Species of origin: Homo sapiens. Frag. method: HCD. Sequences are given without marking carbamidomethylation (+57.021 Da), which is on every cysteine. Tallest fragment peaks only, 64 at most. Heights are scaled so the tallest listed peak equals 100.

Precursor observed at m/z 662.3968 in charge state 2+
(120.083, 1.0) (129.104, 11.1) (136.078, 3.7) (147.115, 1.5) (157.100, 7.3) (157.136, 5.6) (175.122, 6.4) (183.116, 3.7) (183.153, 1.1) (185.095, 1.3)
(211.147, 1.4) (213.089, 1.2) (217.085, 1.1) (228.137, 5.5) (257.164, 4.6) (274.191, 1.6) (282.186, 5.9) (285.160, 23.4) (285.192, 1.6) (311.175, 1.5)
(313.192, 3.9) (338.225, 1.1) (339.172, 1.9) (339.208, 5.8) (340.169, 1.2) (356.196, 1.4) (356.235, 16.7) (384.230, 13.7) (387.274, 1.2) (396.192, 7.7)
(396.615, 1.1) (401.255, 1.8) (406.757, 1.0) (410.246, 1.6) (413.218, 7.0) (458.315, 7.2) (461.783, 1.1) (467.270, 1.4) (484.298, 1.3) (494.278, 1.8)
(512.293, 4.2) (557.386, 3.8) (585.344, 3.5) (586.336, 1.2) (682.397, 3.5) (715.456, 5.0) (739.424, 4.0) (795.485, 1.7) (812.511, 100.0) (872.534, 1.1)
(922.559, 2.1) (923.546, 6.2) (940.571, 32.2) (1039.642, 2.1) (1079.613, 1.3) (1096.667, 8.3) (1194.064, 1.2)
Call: AGVGVQPGTVALVR
Probability: 0.99
Theoretical neutral mass: 1322.7670 Da
Intensity explained: 78%
Protein's organism: Homo sapiens
Precursor neutral mass: 1322.779 Da
Identified fragments:
mz,ion
175.122,y1 +R
274.191,y2 +V
387.274,y3 +L
458.315,y4 +A
557.386,y5 +V
715.456,y7 +GT
812.511,y8 +P
406.757,y8(2+)
940.571,y9 +Q
1039.642,y10 +V
1096.667,y11 +G
228.137,b3 +AGV
285.160,b4 +G
384.230,b5 +V
512.293,b6 +Q
257.164,y2-17
795.485,y8-17
922.559,y9-18
923.546,y9-17
461.783,y9-18(2+)
494.278,b6-18
356.235,a5
484.298,a6
129.104,int(GV-28)
157.100,int(GV)
313.192,int(GVGV)